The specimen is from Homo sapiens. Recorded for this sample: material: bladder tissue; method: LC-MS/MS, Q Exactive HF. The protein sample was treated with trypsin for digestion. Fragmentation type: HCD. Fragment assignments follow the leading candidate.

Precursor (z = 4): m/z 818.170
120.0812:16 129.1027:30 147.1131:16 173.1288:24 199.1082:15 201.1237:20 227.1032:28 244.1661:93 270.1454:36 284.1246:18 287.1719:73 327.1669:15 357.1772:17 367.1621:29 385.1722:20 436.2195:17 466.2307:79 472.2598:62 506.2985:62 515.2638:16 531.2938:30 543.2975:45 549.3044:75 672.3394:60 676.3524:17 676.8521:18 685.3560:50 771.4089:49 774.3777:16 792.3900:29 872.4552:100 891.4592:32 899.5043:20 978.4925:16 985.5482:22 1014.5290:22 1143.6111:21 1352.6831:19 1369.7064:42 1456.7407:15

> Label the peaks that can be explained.
147.1131 is y1 +K, 244.1661 is y2 +P, 472.2598 is y4 +PM, 543.2975 is y5 +A, 672.3394 is y6 +E, 771.4089 is y7 +V, 872.4552 is y8 +T, 985.5482 is y9 +L, 1143.6111 is y11 +GT, 1369.7064 is y13 +PE, 685.3560 is y13^2, 1456.7407 is y14 +S, 436.2195 is b3 +(carb)-KYT, 549.3044 is b4 +L, 899.5043 is b8, 1014.5290 is b9 +D, 129.1027 is y1-H2O, 1352.6831 is y13-NH3, 676.3524 is y13-H2O^2, 531.2938 is b4-H2O, 173.1288 is SL-CO internal, 199.1082 is PT internal, 201.1237 is SL internal, 227.1032 is PE internal, 284.1246 is PEG internal, 327.1669 is PTQ internal, 385.1722 is PEGT internal, 466.2307 is PPGVD internal, 676.8521 is y13-H2O^2 isotope

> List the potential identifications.
* (carb)-KYTLPPGVDPTQVSSSLSPEGTLTVEAPMPK, 98%

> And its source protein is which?
Heat shock protein beta-1 (HSPB1, P04792), residues 141 to 171.

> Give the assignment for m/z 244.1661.
The ion y2 accounts for m/z 244.1661: the last 2 residues (PK), charge 1+.

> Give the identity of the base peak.
At m/z 872.4552 the ion is y8, which denotes the last 8 residues (TVEAPMPK), charge 1+.